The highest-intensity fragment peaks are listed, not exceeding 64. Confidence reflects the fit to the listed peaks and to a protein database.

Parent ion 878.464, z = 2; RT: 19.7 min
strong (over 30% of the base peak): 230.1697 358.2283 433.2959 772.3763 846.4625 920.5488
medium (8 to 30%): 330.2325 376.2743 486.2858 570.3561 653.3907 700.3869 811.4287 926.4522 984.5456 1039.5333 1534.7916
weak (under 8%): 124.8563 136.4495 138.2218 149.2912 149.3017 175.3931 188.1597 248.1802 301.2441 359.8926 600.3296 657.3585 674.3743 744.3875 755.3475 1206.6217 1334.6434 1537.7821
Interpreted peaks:
ion	m/z
y_1 +K[+229.1629]	376.2743
y_2 +G	433.2959
y_3 +H	570.3561
y_7	984.5456
b_1 +[+229.1629]-Q	358.2283
b_2 +Q	486.2858
b_4 +GG	600.3296
b_6 +GD	772.3763
b_8 +PG	926.4522
b_9 +L	1039.5333
y_4-CH4SO	653.3907
y_7-CH4SO	920.5488
b_6-NH3	755.3475
a_1	330.2325
p-CH4SO++	846.4625
cleaved tag	230.1697
Proposed peptides:
1. [+229.1629]-QQGGGDPGLM[+15.9949]HGK[+229.1629], near certain, 99%
Modifications: a TMT 6/10/11-plex tag on the N-terminus, oxidation on M10 and a TMT 6/10/11-plex tag on K13; Formula: C68[13C]8H124N20[15N]2O23S; Monoisotopic mass: 1754.9139 Da; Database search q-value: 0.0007; Observed mass: 1754.913 Da; Residues the ladder does not order: G5-D6, P7-G8

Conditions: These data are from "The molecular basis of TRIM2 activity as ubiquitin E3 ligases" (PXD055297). Organisms in this study: Homo sapiens and Mus musculus. Recorded for this sample: method: TMT isobaric labelling, high pH reversed-phase fractionation, nanoLC-MS/MS DDA; fraction: fraction 10. Proteins were proteolysed with trypsin. MS/MS fragmentation: HCD.